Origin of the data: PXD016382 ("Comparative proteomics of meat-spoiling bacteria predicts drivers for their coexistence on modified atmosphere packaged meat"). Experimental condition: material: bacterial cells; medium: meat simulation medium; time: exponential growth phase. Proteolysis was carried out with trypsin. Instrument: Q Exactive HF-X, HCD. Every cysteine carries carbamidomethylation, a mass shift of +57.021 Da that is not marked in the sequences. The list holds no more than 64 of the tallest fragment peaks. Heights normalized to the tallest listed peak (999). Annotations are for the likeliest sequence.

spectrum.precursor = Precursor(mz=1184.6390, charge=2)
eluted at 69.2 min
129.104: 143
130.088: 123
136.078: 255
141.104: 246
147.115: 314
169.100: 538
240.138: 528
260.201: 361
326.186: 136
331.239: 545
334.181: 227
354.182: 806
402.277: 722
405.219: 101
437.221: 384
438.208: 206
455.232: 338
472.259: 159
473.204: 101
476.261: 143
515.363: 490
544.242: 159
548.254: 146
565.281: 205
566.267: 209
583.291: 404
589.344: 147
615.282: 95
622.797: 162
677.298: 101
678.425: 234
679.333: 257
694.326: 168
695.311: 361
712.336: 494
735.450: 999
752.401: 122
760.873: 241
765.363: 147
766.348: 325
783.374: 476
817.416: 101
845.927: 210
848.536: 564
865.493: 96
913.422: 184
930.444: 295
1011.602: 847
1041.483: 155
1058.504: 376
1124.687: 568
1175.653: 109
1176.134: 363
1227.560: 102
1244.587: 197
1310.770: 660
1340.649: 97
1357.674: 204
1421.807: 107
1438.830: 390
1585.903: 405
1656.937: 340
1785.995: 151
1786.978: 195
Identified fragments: 129.104 (y1-H2O), 130.088 (y1-NH3), 136.078 (immonium Y), 141.104 (a2), 147.115 (y1), 169.100 (b2), 240.138 (b3), 260.201 (y2), 326.186 (a4), 331.239 (y3), 334.181 (internal-YLG), 354.182 (b4), 402.277 (y4), 405.219 (internal-GYLA), 437.221 (b5-H2O), 438.208 (b5-NH3), 455.232 (b5), 473.204 (internal-NTQE), 515.363 (y5), 565.281 (b6-H2O), 566.267 (b6-NH3), 583.291 (b6), 678.425 (y6), 694.326 (b7-H2O), 695.311 (b7-NH3), 712.336 (b7), 735.450 (y7), 765.363 (b8-H2O), 766.348 (b8-NH3), 783.374 (b8), 848.536 (y8), 913.422 (b9-NH3), 930.444 (b9), 1011.602 (y9), 1041.483 (b10-NH3), 1058.504 (b10), 1124.687 (y10), 1176.134 (parent-NH3^2), 1227.560 (b11-NH3), 1244.587 (b11), 1310.770 (y11), 1340.649 (b12-NH3), 1357.674 (b12), 1421.807 (y12-NH3), 1438.830 (y12), 1585.903 (y13), 1656.937 (y14), 1785.995 (y15)
Potential peptides:
1. PAANTQEAFQWLYLGYLAAIK	99%
Mods: none | Elemental formula: C113H166N26O30 | Calculated monoisotopic mass: 2367.2263 Da | Error: +15.7 ppm | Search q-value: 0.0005 | Measured neutral mass: 2367.263 Da